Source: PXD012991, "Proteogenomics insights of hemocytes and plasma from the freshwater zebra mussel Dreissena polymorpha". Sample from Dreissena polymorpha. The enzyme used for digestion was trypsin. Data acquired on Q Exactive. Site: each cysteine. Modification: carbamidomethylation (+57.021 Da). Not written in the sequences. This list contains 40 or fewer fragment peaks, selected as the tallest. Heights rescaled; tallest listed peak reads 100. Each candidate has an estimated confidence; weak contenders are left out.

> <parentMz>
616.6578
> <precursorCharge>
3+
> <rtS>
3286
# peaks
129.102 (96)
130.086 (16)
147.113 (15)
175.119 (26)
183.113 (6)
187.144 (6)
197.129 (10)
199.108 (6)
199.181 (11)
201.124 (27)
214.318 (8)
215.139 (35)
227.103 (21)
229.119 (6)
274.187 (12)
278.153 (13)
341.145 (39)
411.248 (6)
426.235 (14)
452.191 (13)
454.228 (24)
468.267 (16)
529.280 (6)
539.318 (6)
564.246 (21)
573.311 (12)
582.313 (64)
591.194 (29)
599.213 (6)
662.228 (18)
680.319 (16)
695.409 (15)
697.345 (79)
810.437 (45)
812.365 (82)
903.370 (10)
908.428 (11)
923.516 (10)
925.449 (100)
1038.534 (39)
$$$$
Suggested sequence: DLKPENILLDDNGHVR
Probability correct: 99%
Mods: none | Chemical formula: C79H130N24O27 | Monoisotopic mass: 1846.9537 Da | Error: -1.2 ppm | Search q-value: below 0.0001 | Residues whose order the peaks leave open: D1-L2, K3-N6
Fragment annotation: 175.119 (y1), 199.108 (int. PE-CO), 201.124 (a2), 227.103 (int. PE), 229.119 (b2), 274.187 (y2), 341.145 (int. PEN), 411.248 (y3), 454.228 (int. PENI), 468.267 (y4), 582.313 (y5), 680.319 (b6-NH3), 697.345 (b6), 810.437 (b7), 812.365 (y7), 908.428 (y8-NH3), 923.516 (b8), 925.449 (y8), 1038.534 (y9)